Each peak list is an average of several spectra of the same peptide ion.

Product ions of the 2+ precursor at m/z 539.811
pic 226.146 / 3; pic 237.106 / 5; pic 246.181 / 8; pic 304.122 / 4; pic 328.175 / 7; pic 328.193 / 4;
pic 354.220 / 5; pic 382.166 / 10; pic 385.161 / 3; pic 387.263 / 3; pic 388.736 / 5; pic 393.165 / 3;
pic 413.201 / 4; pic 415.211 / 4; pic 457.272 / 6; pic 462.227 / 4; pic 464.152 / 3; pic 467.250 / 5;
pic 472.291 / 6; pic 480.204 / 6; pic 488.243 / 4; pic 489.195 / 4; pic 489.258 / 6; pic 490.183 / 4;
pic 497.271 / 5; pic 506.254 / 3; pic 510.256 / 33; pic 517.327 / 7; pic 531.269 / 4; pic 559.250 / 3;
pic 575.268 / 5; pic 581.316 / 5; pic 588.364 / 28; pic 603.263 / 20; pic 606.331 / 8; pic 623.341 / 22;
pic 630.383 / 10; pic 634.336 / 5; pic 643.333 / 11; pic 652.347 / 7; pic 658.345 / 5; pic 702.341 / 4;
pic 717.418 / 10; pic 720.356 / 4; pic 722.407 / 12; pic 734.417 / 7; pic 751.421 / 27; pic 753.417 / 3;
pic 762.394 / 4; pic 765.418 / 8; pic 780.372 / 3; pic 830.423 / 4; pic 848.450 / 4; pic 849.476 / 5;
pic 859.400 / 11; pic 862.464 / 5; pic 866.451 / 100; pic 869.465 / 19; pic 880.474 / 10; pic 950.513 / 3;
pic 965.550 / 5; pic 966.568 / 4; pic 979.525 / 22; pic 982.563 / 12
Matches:
1. VLDYAGTLVK	secure, 99%
Modifications: none; Molecular formula: C50H83N11O15; Residues whose order the peaks leave open: G6-T7, V9-K10
Marked peaks: 246.18: y2, 328.19: b3, 393.17: int. YAGT, 517.33: y5, 588.36: y6, 702.34: b7-18, 720.36: b7, 734.42: y7-17, 751.42: y7, 848.45: y8-18, 866.45: y8, 979.53: y9

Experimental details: The sample was prepared from Zea mays. Method used for fragmentation: CID.